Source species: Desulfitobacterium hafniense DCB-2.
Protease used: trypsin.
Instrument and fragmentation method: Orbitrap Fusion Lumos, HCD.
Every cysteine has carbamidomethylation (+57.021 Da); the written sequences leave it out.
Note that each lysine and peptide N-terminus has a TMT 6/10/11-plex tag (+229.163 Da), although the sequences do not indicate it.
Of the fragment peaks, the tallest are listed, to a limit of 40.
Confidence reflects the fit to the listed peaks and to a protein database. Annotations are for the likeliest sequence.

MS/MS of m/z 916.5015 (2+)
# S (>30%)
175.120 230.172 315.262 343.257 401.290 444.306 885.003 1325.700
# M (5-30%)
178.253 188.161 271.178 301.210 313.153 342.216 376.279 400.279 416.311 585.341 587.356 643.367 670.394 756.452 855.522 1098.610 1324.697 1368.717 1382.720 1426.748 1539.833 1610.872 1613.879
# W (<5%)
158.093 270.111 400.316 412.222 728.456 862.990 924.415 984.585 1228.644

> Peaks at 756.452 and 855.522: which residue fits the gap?
The residue mass of valine (V) is 99.068, which matches the gap of 99.070.

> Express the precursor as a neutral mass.
1830.988 Da, calculated as (m/z − 1.00728) × 2.

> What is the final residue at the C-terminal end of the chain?
Arginine, i.e. R.

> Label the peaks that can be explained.
158.093 -> y1-NH3; 175.120 -> y1; 230.172 -> intact tag; 271.178 -> y2-NH3; 313.153 -> PSQ internal; 315.262 -> a1; 343.257 -> b1; 401.290 -> y3; 412.222 -> PSQV internal; 416.311 -> a2; 444.306 -> b2; 587.356 -> y5; 670.394 -> y6-CH4SO; 728.456 -> a5; 756.452 -> b5; 855.522 -> b6; 1098.610 -> b8; 1324.697 -> y12-CH4SO

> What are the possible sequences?
ITPSQVQDM(+15.99)ADLIR [firm, 99%]